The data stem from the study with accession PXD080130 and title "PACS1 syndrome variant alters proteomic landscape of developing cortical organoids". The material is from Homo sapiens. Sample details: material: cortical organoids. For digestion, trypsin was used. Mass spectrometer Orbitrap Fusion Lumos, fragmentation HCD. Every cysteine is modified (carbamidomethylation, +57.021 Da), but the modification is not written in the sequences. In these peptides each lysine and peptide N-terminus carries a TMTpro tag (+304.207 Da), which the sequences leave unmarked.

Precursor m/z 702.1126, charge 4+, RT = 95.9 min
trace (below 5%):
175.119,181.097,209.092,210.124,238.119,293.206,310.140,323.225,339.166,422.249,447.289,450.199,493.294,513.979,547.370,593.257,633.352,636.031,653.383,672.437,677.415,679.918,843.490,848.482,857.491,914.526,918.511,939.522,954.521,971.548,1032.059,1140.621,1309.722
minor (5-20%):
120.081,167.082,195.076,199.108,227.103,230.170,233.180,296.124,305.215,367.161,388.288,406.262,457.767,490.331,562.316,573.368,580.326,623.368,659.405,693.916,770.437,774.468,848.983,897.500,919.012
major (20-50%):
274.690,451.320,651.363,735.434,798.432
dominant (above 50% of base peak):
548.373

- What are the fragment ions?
  Imm-F = 120.081, int PE-28 = 199.108, int PE-18 = 209.092, int PE = 227.103, y(2)^2 = 274.690, intact tag = 305.215, b(1) = 406.262, y(5)-98^2 = 422.249, y(1) = 451.320, y(6)-98^2 = 457.767, int GK = 490.331, b(2) = 493.294, y(2) = 548.373, b(3)-18 = 562.316, b(3) = 580.326, a(4) = 623.368, b(4)-18 = 633.352, b(4) = 651.363, y(3)-18 = 659.405, y(3) = 677.415, b(8)^2 = 693.916, b(9)-98^2 = 735.434, a(5) = 770.437, y(4) = 774.468, b(5) = 798.432, y(5)-98 = 843.490, b(11)-98^2 = 848.482, b(11)-98^2 13C = 848.983, b(6) = 897.500, y(6)-98 = 914.526, b(7) = 954.521, y(8)-98 = 1140.621

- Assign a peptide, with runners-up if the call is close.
  TSSAFVGKT[Phospho]PEAS[Phospho]PEPK
Assignment confidence: secure

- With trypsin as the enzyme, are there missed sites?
  1: after K8.

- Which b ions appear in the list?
  b1, b2, b3, b4, b5, b6, b7 and b8.

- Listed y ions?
  y1, y2, y3 and y4.